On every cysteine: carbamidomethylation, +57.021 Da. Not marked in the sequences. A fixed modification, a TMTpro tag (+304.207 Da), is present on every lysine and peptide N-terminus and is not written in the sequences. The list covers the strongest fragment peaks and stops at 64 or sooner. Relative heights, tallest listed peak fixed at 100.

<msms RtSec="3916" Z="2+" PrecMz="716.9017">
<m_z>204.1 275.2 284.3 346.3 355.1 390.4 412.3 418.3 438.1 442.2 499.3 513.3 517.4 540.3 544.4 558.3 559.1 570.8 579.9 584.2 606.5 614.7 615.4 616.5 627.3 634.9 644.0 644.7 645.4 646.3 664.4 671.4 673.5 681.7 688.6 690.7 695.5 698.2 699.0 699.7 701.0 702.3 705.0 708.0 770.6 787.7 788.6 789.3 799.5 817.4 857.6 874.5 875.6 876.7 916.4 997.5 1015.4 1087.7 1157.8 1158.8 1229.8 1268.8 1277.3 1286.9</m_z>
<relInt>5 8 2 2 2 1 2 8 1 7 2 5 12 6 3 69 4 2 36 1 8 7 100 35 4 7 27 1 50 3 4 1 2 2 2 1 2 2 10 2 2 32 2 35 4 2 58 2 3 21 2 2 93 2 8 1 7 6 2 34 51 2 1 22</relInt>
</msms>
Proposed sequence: IVVTASPDAAGQ (confident, 99%)
Matched intensity: 60%
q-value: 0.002
Matched peaks: 875.6 = b6; 558.3 = y6; 788.6 = b5; 1229.8 = b10; 645.4 = y7; 708.0 = prec-H2O++; 1158.8 = b9; 1286.9 = b11; 817.4 = y9; 517.4 = b2; 418.3 = b1; 916.4 = y10; 275.2 = y3; 540.3 = y6-H2O; 1087.7 = b8; 204.1 = y2; 627.3 = y7-H2O; 770.6 = b5-H2O; 646.3 = y7 M+1; 799.5 = y9-H2O; 857.6 = b6-H2O; 346.3 = y4; 876.7 = b6 M+1; 1268.8 = b11-H2O; 390.4 = a1

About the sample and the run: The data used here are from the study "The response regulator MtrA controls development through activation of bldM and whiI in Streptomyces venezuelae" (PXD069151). Sample species: Streptomyces venezuelae. Conditions of this sample: strain: NRRL B-65442; material: mycelium from agar colonies; time: 5 days; mixed channels: wild type and mtrA deletion, each on MYM agar and R2YE agar; genome: NZ_CP018074.1. The sample was digested using trypsin. Acquisition: CID on Orbitrap Eclipse. Low-resolution MS/MS; allow 0.5 m/z on fragment masses.